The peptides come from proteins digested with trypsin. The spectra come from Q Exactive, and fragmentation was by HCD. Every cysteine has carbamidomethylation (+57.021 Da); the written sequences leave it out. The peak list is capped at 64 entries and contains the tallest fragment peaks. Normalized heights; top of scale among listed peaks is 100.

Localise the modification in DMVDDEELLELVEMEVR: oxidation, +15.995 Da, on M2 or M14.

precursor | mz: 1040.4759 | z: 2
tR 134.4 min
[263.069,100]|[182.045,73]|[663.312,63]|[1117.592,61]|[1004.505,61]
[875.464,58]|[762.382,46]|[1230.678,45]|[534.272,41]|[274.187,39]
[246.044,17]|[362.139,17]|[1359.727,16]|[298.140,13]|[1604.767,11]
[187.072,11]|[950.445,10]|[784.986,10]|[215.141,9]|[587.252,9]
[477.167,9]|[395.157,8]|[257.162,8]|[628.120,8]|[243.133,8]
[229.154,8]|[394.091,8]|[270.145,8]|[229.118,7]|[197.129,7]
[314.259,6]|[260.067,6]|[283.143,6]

What is seen for b2+ at 263.069, y5+ at 663.312 and y9+ at 1117.592 fits M2 and does not fit M14. Modified at M2: DM(+15.99)VDDEELLELVEMEVR.

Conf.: 0.99
Assigned peaks:
ion	m/z
b2+	263.07
y5+	663.31
y9+	1117.59
y8+	1004.51
y7+	875.46
y6+	762.38
y10+	1230.68
y4+	534.27
y2+	274.19
b3+	362.14
y11+	1359.73
b3-CH4SO+	298.14
int. EL-CO	215.14
b4+	477.17
y2-NH3+	257.16
int. EL	243.13
int. VE	229.12